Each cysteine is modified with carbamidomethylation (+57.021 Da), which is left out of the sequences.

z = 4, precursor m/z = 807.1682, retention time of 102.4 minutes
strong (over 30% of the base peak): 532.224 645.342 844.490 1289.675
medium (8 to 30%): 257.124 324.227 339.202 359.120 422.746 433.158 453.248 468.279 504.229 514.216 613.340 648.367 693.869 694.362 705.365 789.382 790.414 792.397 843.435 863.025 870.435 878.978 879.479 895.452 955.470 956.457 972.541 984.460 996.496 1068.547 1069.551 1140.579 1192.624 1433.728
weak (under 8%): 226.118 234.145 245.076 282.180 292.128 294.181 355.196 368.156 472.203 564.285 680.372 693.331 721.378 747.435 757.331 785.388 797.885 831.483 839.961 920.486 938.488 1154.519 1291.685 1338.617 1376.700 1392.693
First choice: TSEDVPQINPSTSLPLIGSPPVTSSQVM(+15.99)LSK
Probability: 90%
Mass error: -1.5 ppm | Observed mass: 3224.644 Da
What each peak is: 645.342 y12++; 532.224 b5; 1289.675 y12; 879.479 y17++ isotope; 878.978 y17++; 790.414 y7-H2O; 1192.624 y11; 996.496 y9; 453.248 internal-PQIN; 504.229 a5; 1433.728 y14; 514.216 b5-H2O; 433.158 b4; 468.279 internal-PLIGS; 339.202 internal-PQI; 984.460 b9; 613.340 y12-CH4SO++; 895.452 y8; 324.227 internal-LPL; 294.181 internal-PPV; 245.076 internal-ED; 226.118 internal-PQ; 234.145 y2; 757.331 b7; 1376.700 y13; 1338.617 b13-H2O; 355.196 internal-IGSP

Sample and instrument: Material from Homo sapiens was analysed. Sample details: strain: U2OS; treatment: hydroxyurea; time: 24 h; extract: His10-SUMO-2 conjugate purification (denaturing). The protease here was trypsin. The method of fragmentation was HCD.